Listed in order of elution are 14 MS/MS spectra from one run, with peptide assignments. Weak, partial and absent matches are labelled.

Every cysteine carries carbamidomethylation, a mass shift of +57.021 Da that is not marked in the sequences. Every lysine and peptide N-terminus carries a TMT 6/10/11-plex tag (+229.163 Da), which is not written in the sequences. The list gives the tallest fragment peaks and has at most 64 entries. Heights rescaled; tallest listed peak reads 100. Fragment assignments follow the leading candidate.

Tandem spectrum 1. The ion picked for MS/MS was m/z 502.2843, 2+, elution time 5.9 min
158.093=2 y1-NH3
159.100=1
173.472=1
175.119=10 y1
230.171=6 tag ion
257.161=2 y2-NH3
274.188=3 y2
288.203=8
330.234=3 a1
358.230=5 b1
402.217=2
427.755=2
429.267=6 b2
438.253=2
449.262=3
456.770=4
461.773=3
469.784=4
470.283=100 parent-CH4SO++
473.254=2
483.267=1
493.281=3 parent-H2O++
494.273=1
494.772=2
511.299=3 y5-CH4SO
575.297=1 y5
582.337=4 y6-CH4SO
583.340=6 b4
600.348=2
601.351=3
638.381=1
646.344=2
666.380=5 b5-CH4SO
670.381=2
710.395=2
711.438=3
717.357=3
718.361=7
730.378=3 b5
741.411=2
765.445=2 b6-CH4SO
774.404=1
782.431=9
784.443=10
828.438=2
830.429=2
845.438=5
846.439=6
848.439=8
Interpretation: QAPGM(ox)VR 75%; or other 25%

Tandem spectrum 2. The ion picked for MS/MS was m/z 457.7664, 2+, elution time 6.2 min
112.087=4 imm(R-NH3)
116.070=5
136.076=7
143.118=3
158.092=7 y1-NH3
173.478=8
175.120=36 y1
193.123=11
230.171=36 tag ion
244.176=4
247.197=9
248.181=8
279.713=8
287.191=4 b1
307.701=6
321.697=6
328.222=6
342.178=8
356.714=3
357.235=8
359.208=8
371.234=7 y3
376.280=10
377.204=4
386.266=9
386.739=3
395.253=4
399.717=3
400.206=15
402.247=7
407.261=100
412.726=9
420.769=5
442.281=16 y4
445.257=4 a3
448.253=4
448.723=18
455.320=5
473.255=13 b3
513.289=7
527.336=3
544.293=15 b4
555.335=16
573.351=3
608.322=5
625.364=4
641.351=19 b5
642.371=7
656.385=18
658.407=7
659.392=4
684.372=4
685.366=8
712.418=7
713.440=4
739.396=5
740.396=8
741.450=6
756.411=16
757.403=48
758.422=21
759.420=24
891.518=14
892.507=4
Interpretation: GADAPVR 65%; or other 35%

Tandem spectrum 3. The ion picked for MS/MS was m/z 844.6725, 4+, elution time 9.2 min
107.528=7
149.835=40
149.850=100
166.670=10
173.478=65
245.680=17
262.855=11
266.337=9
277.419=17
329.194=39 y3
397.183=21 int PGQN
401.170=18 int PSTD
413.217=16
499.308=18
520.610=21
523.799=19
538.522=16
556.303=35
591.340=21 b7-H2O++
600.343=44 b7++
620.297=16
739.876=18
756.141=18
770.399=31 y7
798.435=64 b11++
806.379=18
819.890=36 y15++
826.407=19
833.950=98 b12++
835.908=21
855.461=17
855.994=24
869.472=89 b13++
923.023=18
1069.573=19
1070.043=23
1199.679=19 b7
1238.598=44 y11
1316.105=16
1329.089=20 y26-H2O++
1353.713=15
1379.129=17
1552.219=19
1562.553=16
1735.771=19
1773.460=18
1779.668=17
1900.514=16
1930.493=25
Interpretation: NKPEQGSPGQNAAPSTDPDQQGQQQPGR 90%
Calculated monoisotopic mass: 3374.6605 Da

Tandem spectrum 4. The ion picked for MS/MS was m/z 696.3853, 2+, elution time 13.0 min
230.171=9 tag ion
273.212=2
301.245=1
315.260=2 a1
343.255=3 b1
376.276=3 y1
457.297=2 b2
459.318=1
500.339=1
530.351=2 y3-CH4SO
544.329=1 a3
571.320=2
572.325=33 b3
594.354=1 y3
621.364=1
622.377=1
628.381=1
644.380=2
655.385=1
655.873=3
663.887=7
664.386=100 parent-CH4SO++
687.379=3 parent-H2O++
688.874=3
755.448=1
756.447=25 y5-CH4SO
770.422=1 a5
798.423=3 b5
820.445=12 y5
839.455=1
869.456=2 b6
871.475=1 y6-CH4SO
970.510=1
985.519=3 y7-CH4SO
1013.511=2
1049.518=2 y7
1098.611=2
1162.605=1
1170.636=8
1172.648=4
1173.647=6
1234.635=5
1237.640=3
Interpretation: LNDPEAM(ox)K 99%
Calculated monoisotopic mass: 1390.7532 Da

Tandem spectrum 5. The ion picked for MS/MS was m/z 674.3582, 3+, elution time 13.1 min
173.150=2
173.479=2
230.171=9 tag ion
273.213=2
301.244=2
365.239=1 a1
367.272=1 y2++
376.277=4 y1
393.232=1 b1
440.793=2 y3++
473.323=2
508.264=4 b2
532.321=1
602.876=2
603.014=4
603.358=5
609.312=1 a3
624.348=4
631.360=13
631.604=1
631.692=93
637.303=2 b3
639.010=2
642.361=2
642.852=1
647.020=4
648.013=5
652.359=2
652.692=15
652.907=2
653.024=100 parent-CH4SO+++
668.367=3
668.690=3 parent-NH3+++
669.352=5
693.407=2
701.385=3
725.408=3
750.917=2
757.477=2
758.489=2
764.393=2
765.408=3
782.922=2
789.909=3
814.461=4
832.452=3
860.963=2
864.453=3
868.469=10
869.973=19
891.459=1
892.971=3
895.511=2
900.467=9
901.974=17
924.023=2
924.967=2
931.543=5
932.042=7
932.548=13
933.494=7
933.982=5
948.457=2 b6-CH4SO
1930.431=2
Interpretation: YDEM(ox)VEEM(ox)KK 90%
Calculated monoisotopic mass: 2020.0466 Da

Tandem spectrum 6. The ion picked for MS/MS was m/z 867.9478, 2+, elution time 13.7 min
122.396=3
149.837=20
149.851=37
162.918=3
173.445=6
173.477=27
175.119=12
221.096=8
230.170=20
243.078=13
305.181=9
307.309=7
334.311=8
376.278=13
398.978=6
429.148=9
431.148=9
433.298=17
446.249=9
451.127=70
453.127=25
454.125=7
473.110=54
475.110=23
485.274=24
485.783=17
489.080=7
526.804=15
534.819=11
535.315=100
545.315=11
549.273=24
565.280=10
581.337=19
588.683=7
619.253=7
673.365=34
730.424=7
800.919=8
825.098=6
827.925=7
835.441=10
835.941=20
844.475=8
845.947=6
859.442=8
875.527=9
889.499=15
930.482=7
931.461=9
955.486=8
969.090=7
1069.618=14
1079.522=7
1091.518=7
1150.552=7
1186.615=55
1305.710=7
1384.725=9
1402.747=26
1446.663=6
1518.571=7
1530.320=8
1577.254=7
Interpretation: no peptide assigned

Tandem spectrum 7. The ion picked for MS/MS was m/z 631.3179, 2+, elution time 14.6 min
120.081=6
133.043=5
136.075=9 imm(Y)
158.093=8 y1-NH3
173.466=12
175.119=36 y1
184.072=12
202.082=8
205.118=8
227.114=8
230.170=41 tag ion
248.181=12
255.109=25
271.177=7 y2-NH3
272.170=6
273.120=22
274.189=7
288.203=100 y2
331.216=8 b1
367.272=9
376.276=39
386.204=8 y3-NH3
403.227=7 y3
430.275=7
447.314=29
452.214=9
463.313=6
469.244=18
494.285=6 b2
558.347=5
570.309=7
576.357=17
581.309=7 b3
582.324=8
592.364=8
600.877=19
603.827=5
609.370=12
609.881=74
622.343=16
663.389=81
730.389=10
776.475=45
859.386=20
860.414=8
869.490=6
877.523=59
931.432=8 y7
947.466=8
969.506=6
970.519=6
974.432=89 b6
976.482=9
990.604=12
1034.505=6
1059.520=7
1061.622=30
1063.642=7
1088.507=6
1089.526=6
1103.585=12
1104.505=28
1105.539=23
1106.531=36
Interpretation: TYSYDDLR 80%; or other 20%

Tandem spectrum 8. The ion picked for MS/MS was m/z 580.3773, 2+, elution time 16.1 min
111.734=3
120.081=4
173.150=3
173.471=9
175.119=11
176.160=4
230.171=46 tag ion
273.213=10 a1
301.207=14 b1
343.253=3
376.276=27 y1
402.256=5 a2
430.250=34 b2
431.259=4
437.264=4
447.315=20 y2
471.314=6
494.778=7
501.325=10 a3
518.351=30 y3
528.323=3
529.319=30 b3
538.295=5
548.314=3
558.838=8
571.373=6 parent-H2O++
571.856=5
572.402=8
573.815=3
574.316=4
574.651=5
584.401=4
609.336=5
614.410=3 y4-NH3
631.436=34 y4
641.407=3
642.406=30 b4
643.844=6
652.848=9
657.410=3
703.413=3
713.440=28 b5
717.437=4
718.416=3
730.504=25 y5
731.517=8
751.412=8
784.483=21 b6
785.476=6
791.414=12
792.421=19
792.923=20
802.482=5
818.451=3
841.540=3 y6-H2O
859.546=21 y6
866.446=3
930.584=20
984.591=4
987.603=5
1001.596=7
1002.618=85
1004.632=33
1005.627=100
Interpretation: AEVLAAK 90%
Calculated monoisotopic mass: 1158.7378 Da

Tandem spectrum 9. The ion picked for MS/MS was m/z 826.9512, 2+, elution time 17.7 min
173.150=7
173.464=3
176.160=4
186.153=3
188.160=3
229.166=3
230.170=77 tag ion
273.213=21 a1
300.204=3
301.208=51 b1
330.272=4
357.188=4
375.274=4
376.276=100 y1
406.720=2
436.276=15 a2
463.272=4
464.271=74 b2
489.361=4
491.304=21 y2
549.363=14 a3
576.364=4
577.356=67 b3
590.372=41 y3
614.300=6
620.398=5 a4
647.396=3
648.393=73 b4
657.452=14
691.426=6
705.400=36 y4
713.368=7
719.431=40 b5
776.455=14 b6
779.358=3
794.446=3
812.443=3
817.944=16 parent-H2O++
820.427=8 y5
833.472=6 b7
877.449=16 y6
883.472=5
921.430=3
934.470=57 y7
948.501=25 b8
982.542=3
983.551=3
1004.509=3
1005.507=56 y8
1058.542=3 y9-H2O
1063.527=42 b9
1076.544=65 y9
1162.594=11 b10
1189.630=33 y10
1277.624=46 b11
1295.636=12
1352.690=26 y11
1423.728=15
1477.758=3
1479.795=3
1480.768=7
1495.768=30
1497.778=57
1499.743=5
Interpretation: AYLAAGGDDVDK 99%
Calculated monoisotopic mass: 1651.8823 Da

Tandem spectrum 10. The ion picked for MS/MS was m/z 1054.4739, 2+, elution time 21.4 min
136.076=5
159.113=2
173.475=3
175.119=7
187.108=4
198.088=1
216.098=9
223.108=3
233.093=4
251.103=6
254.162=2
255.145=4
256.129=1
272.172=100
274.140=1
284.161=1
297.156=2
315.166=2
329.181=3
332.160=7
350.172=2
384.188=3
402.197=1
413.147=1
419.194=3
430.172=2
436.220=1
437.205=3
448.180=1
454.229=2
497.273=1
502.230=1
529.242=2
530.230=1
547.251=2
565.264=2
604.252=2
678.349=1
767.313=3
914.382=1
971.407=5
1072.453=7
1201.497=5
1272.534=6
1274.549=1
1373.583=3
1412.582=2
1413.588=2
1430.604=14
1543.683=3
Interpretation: no peptide assigned

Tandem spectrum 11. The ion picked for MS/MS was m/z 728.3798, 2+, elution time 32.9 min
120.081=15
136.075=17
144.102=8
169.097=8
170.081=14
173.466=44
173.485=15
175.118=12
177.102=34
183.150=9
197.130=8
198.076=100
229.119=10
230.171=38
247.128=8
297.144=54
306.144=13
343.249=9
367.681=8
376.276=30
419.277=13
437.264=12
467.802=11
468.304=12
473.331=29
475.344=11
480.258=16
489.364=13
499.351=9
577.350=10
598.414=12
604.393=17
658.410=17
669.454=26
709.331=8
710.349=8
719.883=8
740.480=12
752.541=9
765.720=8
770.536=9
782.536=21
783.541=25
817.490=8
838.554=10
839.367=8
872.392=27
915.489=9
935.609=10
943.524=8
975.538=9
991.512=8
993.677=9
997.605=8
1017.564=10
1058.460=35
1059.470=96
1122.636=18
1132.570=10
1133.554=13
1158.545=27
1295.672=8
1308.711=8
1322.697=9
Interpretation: no peptide assigned

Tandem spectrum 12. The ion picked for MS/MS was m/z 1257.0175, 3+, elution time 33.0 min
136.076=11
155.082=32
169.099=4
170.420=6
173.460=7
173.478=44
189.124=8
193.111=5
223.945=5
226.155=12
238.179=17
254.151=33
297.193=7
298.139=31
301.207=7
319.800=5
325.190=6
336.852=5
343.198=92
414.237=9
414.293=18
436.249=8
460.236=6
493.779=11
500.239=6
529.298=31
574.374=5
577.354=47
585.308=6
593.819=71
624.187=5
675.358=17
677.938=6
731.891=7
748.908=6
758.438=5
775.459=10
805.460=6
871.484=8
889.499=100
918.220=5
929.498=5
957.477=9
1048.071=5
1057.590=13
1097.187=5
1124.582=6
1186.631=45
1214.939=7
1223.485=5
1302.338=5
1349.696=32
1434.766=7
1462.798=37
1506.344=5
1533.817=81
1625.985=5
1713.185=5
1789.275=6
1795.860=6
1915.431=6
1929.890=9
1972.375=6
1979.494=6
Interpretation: not identified

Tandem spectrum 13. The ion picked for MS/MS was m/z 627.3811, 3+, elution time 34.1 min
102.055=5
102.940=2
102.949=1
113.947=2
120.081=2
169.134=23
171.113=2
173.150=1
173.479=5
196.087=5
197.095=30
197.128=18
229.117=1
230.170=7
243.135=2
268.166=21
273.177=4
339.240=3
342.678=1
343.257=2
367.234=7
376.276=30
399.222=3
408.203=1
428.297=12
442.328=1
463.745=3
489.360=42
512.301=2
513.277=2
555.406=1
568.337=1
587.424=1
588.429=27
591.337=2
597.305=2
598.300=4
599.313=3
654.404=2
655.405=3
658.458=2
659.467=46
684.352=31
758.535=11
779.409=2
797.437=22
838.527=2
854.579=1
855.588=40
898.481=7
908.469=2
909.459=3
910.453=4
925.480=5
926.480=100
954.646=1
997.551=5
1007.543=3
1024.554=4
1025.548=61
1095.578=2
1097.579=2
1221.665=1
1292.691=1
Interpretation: none found

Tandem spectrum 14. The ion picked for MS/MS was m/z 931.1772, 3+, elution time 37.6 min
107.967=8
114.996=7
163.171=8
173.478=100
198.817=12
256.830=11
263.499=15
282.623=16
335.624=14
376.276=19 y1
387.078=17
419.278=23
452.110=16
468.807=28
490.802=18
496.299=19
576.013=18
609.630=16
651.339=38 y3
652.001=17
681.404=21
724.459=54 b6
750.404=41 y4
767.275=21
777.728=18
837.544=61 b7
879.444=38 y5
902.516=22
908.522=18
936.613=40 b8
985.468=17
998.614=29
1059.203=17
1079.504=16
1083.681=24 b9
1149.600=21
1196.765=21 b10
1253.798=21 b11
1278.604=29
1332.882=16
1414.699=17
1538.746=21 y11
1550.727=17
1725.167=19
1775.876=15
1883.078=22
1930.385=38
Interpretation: VVAGPALVFLGPYEAAQEVCDK 99%
Calculated monoisotopic mass: 2790.5032 Da

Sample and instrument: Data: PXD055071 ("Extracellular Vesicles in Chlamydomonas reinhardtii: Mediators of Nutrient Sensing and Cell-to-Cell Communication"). Sampled organism(s): Chlamydomonas reinhardtii. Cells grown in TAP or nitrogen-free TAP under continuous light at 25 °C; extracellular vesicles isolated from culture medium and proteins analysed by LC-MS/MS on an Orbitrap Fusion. Sample details: material: extracellular vesicles from culture medium. Protease: trypsin. The instrument in this experiment was Orbitrap Fusion; ions were fragmented by HCD.